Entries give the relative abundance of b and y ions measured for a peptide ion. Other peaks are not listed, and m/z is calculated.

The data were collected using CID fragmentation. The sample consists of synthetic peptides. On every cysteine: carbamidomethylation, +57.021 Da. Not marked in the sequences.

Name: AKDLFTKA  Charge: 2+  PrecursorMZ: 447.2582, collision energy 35
x=200.1394 y=280 (b2)
x=218.1499 y=100 (y2)
x=233.6366 y=30 (y4^2)
x=290.1787 y=20 (y5^2)
x=315.1663 y=150 (b3)
x=319.1976 y=80 (y3)
x=338.6869 y=30 (b6^2)
x=347.6921 y=20 (y6^2)
x=402.7343 y=870 (b7^2)
x=411.7396 y=380 (y7^2)
x=428.2504 y=140 (b4)
x=466.2660 y=270 (y4)
x=575.3188 y=130 (b5)
x=579.3501 y=280 (y5)
x=676.3665 y=250 (b6)
x=694.3770 y=1000 (y6)
x=804.4614 y=60 (b7)
x=822.4720 y=20 (y7)

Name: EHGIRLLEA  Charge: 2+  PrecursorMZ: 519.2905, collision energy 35
x=219.0975 y=30 (y2)
x=332.1816 y=30 (y3)
x=353.7034 y=100 (b6^2)
x=410.2454 y=170 (b7^2)
x=445.2657 y=60 (y4)
x=474.7667 y=1000 (b8^2)
x=593.3154 y=120 (b5)
x=706.3995 y=130 (b6)
x=819.4835 y=190 (b7)

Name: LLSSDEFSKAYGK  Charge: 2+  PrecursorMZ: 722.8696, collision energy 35
x=227.1754 y=40 (b2)
x=314.2074 y=30 (b3)
x=367.1976 y=80 (y3)
x=401.2395 y=10 (b4)
x=438.2347 y=100 (y4)
x=465.2400 y=10 (y8^2)
x=516.2664 y=30 (b5)
x=522.7535 y=20 (y9^2)
x=566.3297 y=160 (y5)
x=609.7855 y=1000 (y11^2)
x=645.3090 y=20 (b6)
x=653.3617 y=130 (y6)
x=666.3275 y=240 (y12^2)
x=792.3774 y=20 (b7)
x=800.4301 y=140 (y7)
x=879.4094 y=20 (b8)
x=929.4727 y=160 (y8)
x=1007.5044 y=40 (b9)
x=1044.4996 y=90 (y9)
x=1078.5415 y=80 (b10)
x=1131.5317 y=100 (y10)
x=1218.5637 y=360 (y11)
x=1241.6049 y=120 (b11)
x=1298.6263 y=40 (b12)

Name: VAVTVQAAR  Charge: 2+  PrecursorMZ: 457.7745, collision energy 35
x=171.1128 y=340 (b2)
x=175.1190 y=70 (y1)
x=246.1561 y=150 (y2)
x=270.1812 y=260 (b3)
x=272.6637 y=10 (y5^2)
x=317.1932 y=200 (y3)
x=371.2289 y=260 (b4)
x=372.7218 y=760 (y7^2)
x=408.2403 y=20 (y8^2)
x=445.2518 y=700 (y4)
x=470.2973 y=190 (b5)
x=544.3202 y=410 (y5)
x=598.3559 y=120 (b6)
x=645.3679 y=1000 (y6)
x=669.3930 y=120 (b7)
x=740.4301 y=60 (b8)
x=744.4363 y=950 (y7)
x=815.4734 y=80 (y8)